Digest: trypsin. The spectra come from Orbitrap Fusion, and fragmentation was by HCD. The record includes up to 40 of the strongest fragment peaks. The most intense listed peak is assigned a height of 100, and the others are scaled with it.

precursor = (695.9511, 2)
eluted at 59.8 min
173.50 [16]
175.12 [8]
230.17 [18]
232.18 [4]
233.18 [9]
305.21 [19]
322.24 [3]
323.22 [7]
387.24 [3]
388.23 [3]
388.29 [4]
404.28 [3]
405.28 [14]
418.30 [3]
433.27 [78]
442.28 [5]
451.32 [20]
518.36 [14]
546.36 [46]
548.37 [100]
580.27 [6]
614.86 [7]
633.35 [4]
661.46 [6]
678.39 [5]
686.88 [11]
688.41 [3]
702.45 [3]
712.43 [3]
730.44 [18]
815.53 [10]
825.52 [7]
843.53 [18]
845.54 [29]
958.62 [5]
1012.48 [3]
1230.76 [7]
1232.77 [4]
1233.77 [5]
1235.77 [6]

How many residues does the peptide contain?
Its length is 7 residues.

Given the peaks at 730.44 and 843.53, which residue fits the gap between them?
For a gap of 113.09, the match is leucine or isoleucine (L/I), with residue mass 113.08.

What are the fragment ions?
y1: 451.32
y2: 548.37
y3: 661.46
y5: 845.54
y6: 958.62
b1: 433.27
b2: 546.36
b4: 730.44
b5: 843.53
b4-H2O: 712.43
b5-H2O: 825.52
a1: 405.28
a2: 518.36
a4: 702.45
a5: 815.53
tag ion: 305.21

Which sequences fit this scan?
(tmtpro)-QLPSIPK(tmtpro)
Confidence in the match: 95%
Could also be: nothing close

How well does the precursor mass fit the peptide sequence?
Theory gives m/z 695.9493; the error is then +2.6 ppm.

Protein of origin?
AKT-interacting protein (Aktip, Q5FVH4), residues 39 to 45.

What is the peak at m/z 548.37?
At m/z 548.37 the ion is y2, which denotes the last 2 residues (PK), charge 1+.

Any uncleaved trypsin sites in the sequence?
None.